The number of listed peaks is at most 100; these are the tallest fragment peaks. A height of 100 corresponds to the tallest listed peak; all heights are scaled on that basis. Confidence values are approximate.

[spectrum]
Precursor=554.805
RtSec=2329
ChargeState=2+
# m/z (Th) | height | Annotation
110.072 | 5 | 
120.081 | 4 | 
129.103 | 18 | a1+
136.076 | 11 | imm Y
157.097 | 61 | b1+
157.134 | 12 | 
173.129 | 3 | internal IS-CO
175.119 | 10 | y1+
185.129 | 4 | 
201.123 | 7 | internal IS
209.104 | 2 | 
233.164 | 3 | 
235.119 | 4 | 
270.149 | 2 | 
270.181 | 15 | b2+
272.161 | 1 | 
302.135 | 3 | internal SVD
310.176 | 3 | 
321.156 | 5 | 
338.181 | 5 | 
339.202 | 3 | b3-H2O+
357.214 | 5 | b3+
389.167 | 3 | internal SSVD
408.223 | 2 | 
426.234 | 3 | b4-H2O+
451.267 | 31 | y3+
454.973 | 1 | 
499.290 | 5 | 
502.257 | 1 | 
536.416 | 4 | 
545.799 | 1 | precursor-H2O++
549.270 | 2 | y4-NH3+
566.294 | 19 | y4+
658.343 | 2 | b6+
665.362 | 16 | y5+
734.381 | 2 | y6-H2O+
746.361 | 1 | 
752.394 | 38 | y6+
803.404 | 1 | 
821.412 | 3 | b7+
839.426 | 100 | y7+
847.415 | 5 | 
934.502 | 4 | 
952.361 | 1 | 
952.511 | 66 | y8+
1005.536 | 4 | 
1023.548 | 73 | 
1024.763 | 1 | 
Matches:
1. (+43.01)-LISSVDYLR (0.99)
Modified residues: carbamylation on the N-terminus; Elemental formula: C49H81N13O16; Theoretical neutral mass: 1107.5924 Da; Share of listed intensity explained: 73%; Species: Homo sapiens; Observed mass: 1107.595 Da

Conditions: The biological source of the sample is Homo sapiens. The digestion used trypsin. Acquired with HCD fragmentation.